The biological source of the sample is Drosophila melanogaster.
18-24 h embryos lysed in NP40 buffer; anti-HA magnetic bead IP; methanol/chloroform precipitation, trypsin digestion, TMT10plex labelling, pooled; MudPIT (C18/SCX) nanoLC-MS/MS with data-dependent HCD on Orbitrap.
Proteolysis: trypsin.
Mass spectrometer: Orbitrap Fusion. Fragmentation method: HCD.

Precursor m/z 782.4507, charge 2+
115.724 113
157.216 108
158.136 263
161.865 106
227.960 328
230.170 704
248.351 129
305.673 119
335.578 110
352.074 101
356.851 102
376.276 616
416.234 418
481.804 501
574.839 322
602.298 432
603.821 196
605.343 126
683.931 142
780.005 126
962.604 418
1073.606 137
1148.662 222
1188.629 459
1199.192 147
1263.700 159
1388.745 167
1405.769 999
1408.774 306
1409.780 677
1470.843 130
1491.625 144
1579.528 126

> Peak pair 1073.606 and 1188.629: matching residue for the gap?
Gap 115.023: aspartate (D), residue mass 115.027.

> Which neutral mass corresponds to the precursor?
1562.887 Da, obtained as 2 × (m/z − 1.00728).

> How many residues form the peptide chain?
A total of 8 residues.

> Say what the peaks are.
{"y1": 376.276, "y3": 605.343, "y4": 962.604, "y4(2+)": 481.804, "y6": 1148.662, "y6(2+)": 574.839, "y7": 1263.700, "b2": 416.234, "b4": 602.298, "b6": 1073.606, "b7": 1188.629, "tag ion": 230.170}

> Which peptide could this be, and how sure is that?
(+229.16)-ADADK(+229.16)NDK(+229.16) (confidence 99%)

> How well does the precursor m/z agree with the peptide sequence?
theoretical_mz=782.4509; error=-0.3 ppm.

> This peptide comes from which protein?
Heat shock protein 83 (Hsp83, P02828), residues 635 to 642.

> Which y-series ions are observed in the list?
y1, y3, y4, y6 and y7.